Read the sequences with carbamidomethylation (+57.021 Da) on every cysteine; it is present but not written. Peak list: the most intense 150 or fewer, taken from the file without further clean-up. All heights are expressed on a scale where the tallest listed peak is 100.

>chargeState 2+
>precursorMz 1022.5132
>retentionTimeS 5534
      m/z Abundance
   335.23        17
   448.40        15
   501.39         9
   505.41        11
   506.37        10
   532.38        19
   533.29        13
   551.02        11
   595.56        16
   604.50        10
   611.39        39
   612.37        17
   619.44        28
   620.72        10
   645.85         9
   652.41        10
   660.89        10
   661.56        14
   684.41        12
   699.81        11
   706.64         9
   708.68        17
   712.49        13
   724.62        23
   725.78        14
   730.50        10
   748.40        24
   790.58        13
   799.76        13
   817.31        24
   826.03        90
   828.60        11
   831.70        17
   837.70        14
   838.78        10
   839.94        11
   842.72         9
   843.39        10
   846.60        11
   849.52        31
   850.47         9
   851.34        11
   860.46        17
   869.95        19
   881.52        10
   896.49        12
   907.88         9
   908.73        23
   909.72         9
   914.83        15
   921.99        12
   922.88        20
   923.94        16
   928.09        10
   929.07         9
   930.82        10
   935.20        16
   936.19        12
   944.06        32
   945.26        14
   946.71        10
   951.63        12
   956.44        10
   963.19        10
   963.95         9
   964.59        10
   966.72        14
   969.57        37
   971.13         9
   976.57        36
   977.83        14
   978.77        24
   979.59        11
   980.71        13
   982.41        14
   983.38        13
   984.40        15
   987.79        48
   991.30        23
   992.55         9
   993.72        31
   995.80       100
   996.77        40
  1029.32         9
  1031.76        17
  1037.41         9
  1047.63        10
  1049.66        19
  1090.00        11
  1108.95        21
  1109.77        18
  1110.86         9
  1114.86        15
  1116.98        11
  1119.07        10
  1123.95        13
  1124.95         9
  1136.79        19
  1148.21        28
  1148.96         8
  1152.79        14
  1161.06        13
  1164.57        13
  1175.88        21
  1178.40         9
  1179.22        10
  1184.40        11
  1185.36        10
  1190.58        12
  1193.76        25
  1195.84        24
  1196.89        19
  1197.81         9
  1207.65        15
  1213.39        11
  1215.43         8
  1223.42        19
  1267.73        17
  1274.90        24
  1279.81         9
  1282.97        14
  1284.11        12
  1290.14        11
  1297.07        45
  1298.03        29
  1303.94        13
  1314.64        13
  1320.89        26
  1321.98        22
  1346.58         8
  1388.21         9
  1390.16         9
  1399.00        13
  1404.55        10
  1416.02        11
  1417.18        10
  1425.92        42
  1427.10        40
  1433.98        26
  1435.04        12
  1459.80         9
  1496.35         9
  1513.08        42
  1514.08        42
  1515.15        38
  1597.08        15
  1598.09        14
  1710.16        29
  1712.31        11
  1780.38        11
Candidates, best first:
- SGYSHSETSLSAIIYLSTK: 99%
Molecular formula: C90H142N22O32
Calculated mass: 2043.0161 Da
Bond coverage: 12 of 18
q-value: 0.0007
Neutral mass: 2043.012 Da
Peak labels:
mz,ion
335.23,y3+
448.40,y4+
611.39,y5+
724.62,y6+
837.70,y7+
908.73,y8+
995.80,y9+
1108.95,y10+
1195.84,y11+
1297.07,y12+
1425.92,y13+
1513.08,y14+
532.38,b5+
619.44,b6+
748.40,b7+
849.52,b8+
1049.66,b10+
1136.79,b11+
1207.65,b12+
1320.89,b13+
1433.98,b14+
1597.08,b15+
1710.16,b16+
730.50,b7-H2O+
1031.76,b10-H2O+
612.37,y5+ 13C
725.78,y6+ 13C
850.47,b8+ 13C
909.72,y8+ 13C
996.77,y9+ 13C
1109.77,y10+ 13C
1196.89,y11+ 13C
1298.03,y12+ 13C
1321.98,b13+ 13C
1427.10,y13+ 13C
1435.04,b14+ 13C
1514.08,y14+ 13C
1598.09,b15+ 13C

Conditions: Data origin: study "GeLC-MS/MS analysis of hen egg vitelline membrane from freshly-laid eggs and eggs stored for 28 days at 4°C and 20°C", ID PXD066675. The biological material was derived from Gallus gallus. Experimental condition: strain: Lohmann Tradition laying hens; material: egg vitelline membrane; time: 28 days storage; treatment: storage at 4 °C. Digestion was done with trypsin. Acquisition was done on LTQ Orbitrap Velos. Fragments were measured at unit resolution, so match them within 0.5 m/z.